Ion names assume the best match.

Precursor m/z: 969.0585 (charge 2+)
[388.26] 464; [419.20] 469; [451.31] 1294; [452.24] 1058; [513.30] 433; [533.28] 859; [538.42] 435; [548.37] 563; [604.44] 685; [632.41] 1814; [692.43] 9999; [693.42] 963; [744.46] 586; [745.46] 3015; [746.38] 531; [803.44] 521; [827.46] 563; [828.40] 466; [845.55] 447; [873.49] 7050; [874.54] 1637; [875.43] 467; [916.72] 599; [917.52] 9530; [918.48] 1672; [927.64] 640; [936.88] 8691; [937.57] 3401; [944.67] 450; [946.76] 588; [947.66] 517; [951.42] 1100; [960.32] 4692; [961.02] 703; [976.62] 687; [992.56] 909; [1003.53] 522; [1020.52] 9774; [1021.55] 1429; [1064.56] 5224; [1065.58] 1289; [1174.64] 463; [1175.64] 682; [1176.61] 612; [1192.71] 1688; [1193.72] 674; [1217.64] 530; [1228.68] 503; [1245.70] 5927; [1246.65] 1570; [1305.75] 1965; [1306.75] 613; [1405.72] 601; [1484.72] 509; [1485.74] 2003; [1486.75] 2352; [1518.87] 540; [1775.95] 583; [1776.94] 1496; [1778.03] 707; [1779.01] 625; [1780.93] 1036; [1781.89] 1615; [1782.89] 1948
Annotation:
451.31,y1
538.42,y2
692.43,y4
917.52,y6
1064.56,y7
1192.71,y8
1305.75,y9
1518.87,y11
419.20,b1
533.28,b2
632.41,b3
745.46,b4
873.49,b5
1020.52,b6
1245.70,b8
1486.75,b11
803.44,y5-NH3
1174.64,y8-H2O
1175.64,y8-NH3
1003.53,b6-NH3
1228.68,b8-NH3
604.44,a3
845.55,a5
992.56,a6
1217.64,a8
960.32,p-H2O++
693.42,y4 isotope
746.38,b4 isotope
874.54,b5 isotope
918.48,y6 isotope
1021.55,b6 isotope
1065.58,y7 isotope
1176.61,y8-NH3 isotope
1193.72,y8 isotope
1246.65,b8 isotope
1306.75,y9 isotope
Possible identities:
1. (+304.21)-NNVLQFPQPGSK(+304.21) 0.99
Chemical formula: C75[13C]14H143N19[15N]4O24
Theoretical neutral mass: 1936.1027 Da
Precursor error: -0.2 ppm
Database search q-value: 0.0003
Source protein: Transcription initiation factor TFIID subunit 3 (TAF3, Q5VWG9)
Protein's organism: Homo sapiens
Order not shown by the fragments: P7-Q8, P9-G10

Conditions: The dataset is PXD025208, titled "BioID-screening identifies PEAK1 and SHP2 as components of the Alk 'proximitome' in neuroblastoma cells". The sample was sourced from Homo sapiens. Streptavidin pull-down of biotinylated proteins, on-bead LysC/trypsin digestion, TMTpro 16-plex labelling, high-pH reversed-phase fractionation into 5 fractions; nanoLC C18 on Orbitrap Fusion Lumos, SPS-MS3 reporter quantitation. Sample details: strain: neuroblastoma cell line expressing inducible ALK-BirA*; material: cells; extract: streptavidin pull-down of biotinylated proteins. Digestion: trypsin. Instrument: Orbitrap Fusion Lumos, CID. Fragment m/z values are accurate only to about 0.5.